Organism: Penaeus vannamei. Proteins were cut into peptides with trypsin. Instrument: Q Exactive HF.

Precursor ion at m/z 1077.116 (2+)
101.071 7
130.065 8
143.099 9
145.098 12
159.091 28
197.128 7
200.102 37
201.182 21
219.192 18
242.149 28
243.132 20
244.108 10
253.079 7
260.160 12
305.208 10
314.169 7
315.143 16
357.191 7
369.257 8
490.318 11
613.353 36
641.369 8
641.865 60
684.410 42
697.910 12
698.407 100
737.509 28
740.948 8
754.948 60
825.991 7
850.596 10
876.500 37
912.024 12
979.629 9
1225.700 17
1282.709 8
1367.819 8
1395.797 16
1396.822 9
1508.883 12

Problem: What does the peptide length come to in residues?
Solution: Residue count: 14.

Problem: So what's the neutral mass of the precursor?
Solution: 2152.217 Da, obtained as 2 × (m/z − 1.00728).

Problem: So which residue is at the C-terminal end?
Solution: L/I, leucine or isoleucine.

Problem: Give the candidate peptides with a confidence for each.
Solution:
* (itraq8)-K(itraq8)IEMDGLLWGAAQL (very strong, 99%)

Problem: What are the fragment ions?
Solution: imm Q 101.07 | imm W 159.09 | int. AQ 200.10 | y2-H2O 242.15 | y2-NH3 243.13 | int. WG 244.11 | y2 260.16 | y3-NH3 314.17 | int. WGA 315.14 | int. LWG 357.19 | b7^2 698.41 | b1 737.51 | b8^2 754.95 | b2 850.60 | b10^2 876.50 | b11^2 912.02 | b3 979.63 | b5 1225.70 | b6 1282.71 | a7 1367.82 | b7 1395.80 | b8 1508.88

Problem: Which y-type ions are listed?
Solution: y2.

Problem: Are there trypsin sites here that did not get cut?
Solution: Missed after K1; count 1.